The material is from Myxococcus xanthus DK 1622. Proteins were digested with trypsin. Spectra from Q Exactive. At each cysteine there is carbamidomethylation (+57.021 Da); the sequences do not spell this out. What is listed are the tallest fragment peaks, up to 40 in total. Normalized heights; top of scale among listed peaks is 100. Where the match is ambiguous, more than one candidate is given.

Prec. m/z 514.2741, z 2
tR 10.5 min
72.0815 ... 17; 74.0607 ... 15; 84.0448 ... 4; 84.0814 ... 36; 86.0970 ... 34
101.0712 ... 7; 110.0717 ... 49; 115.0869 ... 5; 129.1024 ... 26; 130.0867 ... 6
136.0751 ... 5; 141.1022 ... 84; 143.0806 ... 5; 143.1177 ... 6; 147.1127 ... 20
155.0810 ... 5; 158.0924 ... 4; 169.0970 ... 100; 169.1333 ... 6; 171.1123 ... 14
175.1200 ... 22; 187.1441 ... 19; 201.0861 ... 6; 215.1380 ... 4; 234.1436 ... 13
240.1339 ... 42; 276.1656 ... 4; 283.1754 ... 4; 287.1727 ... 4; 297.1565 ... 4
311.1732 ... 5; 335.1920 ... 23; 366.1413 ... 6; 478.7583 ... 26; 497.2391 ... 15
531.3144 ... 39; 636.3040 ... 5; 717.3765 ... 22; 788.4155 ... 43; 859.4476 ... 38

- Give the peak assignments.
  147.1127,y1 +K
234.1436,y2 +S
335.1920,y3 +T
531.3144,y5 +PV
717.3765,y7 +GE
788.4155,y8 +A
859.4476,y9 +A
478.7583,y10^2+ +P
169.0970,b2 +AP
240.1339,b3 +A
311.1732,b4 +A
497.2391,b6 +GE
129.1024,y1-H2O
130.0867,y1-NH3
141.1022,a2
283.1754,a4
115.0869,internal-AA-CO
143.0806,internal-AA
297.1565,internal-PAAG
72.0815,immonium V
74.0607,immonium T
84.0448,immonium E-H2O
84.0814,immonium K-NH3

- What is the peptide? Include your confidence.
  APAAGEPVTSK, 99%

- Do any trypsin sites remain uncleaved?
  It has none.

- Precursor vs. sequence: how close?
  Theory gives m/z 514.2746; the error is then -0.9 ppm.

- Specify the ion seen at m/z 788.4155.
  Ion y8 is the peak at m/z 788.4155: the last 8 residues (AGEPVTSK), charge 1+.

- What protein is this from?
  Conserved domain protein (MXAN_5334, Q1D1I9), residues 207 to 217.